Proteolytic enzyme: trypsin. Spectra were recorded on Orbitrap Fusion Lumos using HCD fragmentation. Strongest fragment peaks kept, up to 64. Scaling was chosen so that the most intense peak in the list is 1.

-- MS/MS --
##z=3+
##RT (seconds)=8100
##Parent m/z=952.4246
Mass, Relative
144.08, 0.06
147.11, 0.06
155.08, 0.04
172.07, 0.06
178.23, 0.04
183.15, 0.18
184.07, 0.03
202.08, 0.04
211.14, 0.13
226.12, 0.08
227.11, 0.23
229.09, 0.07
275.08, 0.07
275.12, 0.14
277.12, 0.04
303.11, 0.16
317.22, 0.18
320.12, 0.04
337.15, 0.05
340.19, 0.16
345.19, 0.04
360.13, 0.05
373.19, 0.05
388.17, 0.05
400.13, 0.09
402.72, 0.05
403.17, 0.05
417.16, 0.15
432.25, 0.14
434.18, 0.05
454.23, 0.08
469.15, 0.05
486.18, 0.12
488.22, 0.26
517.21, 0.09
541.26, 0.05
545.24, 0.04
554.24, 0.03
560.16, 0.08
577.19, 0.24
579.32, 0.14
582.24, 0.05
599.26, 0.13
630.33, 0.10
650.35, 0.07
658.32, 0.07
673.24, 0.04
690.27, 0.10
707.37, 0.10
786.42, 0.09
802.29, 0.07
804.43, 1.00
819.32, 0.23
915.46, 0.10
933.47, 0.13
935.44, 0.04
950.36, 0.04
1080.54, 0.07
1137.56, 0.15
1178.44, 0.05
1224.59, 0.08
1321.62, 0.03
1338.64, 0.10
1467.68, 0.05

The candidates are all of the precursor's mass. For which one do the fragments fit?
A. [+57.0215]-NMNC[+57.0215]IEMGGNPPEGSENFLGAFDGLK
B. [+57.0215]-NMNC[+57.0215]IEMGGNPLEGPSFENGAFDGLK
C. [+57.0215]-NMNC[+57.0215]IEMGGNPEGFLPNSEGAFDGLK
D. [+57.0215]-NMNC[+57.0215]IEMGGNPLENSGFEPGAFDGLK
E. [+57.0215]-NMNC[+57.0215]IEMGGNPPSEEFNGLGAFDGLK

Answer: D

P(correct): 85%
Peaks accounted for:
804.43,y8
488.22,int. PGAFD
577.19,b4
819.32,b6
317.22,y3
183.15,int. PL-CO
340.19,int. PLE
303.11,b2
417.16,b3
1137.56,y11
432.25,y4
275.12,a2
579.32,y5
211.14,int. PL
933.47,y9
707.37,y7
690.27,b5
915.46,y9-H2O
1338.64,y13
400.13,b3-NH3
786.42,y8-H2O
517.21,int. NC[+57.0215]IE
1224.59,y12
226.12,int. PGA
454.23,int. NPLE
560.16,b4-NH3
802.29,b6-NH3
275.08,int. NC[+57.0215]
229.09,int. GGN
650.35,y6
1080.54,y10
147.11,y1
144.08,a1
172.07,b1
360.13,int. MGGN
1178.44,b10
403.17,int. C[+57.0215]IE
388.17,int. NC[+57.0215]I
402.72,y8^2
541.26,int. PLENS
1467.68,y14
373.19,int. PGAF
202.08,int. NS
950.36,b7
320.12,int. FDG
673.24,b5-NH3
277.12,int. FE
155.08,int. PG
545.24,int. PGAFDG
1321.62,y13-NH3
184.07,int. NS-H2O